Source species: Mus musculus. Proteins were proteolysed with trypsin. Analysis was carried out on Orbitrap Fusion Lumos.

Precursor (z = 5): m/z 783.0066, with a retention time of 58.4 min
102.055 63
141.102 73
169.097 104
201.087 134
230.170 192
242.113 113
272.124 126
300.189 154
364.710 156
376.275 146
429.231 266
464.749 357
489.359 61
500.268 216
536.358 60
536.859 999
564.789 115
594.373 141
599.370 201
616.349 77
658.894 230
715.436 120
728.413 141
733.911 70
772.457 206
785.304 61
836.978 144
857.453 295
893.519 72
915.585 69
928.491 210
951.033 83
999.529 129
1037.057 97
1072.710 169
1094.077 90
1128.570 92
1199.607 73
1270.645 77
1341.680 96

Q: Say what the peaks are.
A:
376.28  y1
489.36  y2
1072.71  y5
536.86  y5²⁺
594.37  y6²⁺
658.89  y7²⁺
715.44  y8²⁺
772.46  y9²⁺
836.98  y10²⁺
893.52  y11²⁺
951.03  y12²⁺
1037.06  y14²⁺
1094.08  y15²⁺
242.11  b2
599.37  b3
300.19  b3²⁺
728.41  b4
364.71  b4²⁺
857.45  b5
429.23  b5²⁺
928.49  b6
464.75  b6²⁺
999.53  b7
500.27  b7²⁺
1128.57  b8
564.79  b8²⁺
1199.61  b9
1270.65  b10
1341.68  b11
141.10  internal AP-CO
169.10  internal AP
201.09  internal EA
272.12  internal EAA
616.35  internal K[+229.1629]EE
102.06  immonium E
230.17  intact tag

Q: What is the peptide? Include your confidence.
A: [+42.0106]-AQK[+229.1629]EEAAEAAAPASQNGDDLENLEDPEK[+229.1629]LK[+229.1629] (confidence 0.99)

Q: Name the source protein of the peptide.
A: C->U-editing enzyme APOBEC-2 (Apobec2, Q9WV35), residues 2 to 31.